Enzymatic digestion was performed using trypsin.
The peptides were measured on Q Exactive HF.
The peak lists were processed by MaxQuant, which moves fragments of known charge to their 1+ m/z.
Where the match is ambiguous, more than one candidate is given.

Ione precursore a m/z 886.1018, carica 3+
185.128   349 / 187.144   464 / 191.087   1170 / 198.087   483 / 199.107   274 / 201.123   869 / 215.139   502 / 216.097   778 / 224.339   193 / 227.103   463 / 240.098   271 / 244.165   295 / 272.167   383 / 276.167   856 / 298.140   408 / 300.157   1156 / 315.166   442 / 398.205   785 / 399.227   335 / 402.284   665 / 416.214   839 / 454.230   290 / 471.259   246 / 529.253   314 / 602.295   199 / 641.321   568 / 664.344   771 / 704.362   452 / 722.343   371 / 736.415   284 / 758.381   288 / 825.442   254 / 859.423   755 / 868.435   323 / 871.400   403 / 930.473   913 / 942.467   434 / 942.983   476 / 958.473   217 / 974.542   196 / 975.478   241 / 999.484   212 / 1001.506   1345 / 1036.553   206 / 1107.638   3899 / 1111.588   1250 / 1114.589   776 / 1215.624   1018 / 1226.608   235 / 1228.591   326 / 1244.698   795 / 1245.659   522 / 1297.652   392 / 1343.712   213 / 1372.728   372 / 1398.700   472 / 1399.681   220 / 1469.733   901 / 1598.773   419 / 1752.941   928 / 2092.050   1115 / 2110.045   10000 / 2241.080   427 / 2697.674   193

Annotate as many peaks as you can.
mz,ion
402.28,y3 +KVR
1111.59,y10
1226.61,y11 +D
1297.65,y12 +A
1398.70,y13 +T
1469.73,y14 +A
1598.77,y15 +E
942.47,y18++ +ATL
2110.05,y20 +PE
2241.08,y21 +M
1228.59,y23++ +NT
201.12,b2 +TV
315.17,b3 +N
416.21,b4 +T
2092.05,y20-H2O
298.14,b3-NH3
398.21,b4-H2O
187.14,TL-CO internal
198.09,NT-H2O internal
199.11,PE-CO internal
215.14,TL internal
216.10,NT internal
227.10,PE internal
300.16,GEI internal

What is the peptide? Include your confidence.
TVNTMPEATLEATADHGEITGDKVR
Estimated probability: 0.99

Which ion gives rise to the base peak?
m/z 2110.045: y20, the last 20 residues (PEATLEATADHGEITGDKVR), charge 1+.

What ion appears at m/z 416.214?
Peak m/z 416.214 -> b4: the first 4 residues (TVNT), charge 1+.

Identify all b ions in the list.
b2, b3 and b4.

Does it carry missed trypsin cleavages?
Yes; the enzyme missed 1, after K23.